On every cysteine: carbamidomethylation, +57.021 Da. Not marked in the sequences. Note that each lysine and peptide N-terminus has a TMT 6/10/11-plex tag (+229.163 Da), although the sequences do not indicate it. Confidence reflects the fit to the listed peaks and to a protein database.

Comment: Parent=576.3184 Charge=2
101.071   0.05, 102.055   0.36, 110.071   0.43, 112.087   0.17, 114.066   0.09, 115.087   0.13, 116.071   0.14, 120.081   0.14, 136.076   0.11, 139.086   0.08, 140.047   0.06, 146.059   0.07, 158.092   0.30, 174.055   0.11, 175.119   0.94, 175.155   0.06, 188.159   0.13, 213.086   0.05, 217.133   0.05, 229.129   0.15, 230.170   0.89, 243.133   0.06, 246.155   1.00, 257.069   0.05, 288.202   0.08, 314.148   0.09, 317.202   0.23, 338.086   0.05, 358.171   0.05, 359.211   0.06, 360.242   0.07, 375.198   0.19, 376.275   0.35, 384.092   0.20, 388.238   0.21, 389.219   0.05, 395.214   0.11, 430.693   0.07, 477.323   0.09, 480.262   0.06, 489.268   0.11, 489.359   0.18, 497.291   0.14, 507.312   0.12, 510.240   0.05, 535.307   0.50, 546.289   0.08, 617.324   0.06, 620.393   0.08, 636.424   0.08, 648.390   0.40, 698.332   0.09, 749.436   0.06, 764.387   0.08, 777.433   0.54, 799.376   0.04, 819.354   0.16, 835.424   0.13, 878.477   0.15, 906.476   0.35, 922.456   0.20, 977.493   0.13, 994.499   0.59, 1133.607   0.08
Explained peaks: [(102.055, "E immonium"), (112.087, "R-17 immonium"), (120.081, "F immonium"), (158.092, "y1-17"), (175.119, "y1"), (229.129, "y2-17"), (230.170, "whole tag"), (243.133, "internal LE"), (246.155, "y2"), (317.202, "b1"), (358.171, "y3-17"), (360.242, "a2"), (375.198, "y3"), (388.238, "b2"), (507.312, "a3"), (535.307, "b3"), (617.324, "y5"), (620.393, "a4"), (648.390, "b4"), (749.436, "a5"), (764.387, "y6"), (777.433, "b5"), (835.424, "y7"), (878.477, "a6"), (906.476, "b6")]
First choice: SAFLEEAR - almost certain
Mods: only the fixed ones | Molecular formula: C48[13C]4H83N12[15N]O16 | Error: +3.2 ppm | Intensity explained: 60% | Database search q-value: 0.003 | From protein: Uncharacterized protein (NEMVEDRAFT_v1g221377, A7T2H1) | Residues: 621-628 | Taxon: Nematostella vectensis | Observed mass: 1150.622 Da | Cleavage: one end was not made by the enzyme

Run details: The analysed material came from Nematostella vectensis. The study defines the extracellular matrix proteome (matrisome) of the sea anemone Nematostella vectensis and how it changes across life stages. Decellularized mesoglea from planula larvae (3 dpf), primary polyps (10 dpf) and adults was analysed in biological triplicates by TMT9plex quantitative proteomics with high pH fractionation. Recorded for this sample: material: decellularized mesoglea (extracellular matrix). Digestion of the proteins employed trypsin. The spectra were recorded on Q Exactive.